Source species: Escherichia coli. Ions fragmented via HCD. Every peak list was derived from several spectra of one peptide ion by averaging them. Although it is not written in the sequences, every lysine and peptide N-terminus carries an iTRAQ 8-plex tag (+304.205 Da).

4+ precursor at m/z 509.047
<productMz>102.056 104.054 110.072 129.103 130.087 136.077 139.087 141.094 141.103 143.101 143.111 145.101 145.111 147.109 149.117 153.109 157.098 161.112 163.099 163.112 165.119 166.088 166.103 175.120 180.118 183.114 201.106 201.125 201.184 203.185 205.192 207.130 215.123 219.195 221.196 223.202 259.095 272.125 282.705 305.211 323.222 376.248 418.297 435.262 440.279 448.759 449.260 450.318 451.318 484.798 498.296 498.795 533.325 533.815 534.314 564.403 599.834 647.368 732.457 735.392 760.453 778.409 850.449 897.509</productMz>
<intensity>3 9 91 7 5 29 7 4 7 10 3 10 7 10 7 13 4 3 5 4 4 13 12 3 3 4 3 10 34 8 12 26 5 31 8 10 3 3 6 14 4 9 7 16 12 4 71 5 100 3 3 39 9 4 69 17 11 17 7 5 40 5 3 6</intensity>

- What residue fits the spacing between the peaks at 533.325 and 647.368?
  Peak-to-peak difference 114.043; matches asparagine (N), residue mass 114.043.

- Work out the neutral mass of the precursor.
  M = (m/z − 1.00728) × 4 = 2032.159 Da.

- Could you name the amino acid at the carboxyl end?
  Lysine, written K.

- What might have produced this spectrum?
  LDNLHVAMVGDLK
Probability: 99%

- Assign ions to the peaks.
  immonium M (104.054); immonium H (110.072); int VG-CO (129.103); int VG (157.098); int VGD (272.125); y2++ (282.705); whole tag (305.211); b1+ (418.297); b5++ (449.260); y1+ (451.318); b6++ (498.795); b2+ (533.325); b7++ (534.314); y2+ (564.403); b8++ (599.834); b3+ (647.368); a4+ (732.457); b11++ (735.392); b4+ (760.453); b5+ (897.509)

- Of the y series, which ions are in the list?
  y1 and y2.

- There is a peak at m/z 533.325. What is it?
  Identity of m/z 533.325: b2+ - the first 2 residues (LD), charge 1+.

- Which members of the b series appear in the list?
  b1, b2, b3, b4, b5, b6, b7, b8 and b11.